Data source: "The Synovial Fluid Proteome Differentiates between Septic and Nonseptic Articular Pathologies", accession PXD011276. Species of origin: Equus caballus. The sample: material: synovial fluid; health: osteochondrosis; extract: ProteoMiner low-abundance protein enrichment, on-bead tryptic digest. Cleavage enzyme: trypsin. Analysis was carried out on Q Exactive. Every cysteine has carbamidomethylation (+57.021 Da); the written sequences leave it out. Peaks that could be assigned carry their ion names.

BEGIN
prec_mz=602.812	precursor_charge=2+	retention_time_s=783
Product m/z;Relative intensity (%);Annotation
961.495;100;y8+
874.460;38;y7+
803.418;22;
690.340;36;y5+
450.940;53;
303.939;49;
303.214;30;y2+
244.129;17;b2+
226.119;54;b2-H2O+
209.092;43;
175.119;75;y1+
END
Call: DKSALEEEKR, 99%
PTMs: none
Elemental formula: C49H85N15O20
Calculated mass: 1203.6095 Da
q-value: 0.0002
From protein: Myocilin (MYOC, F6QKR7)
Location: 134-143
Measured neutral mass: 1203.609 Da
Order not shown by the fragments: D1-K2, A4-L5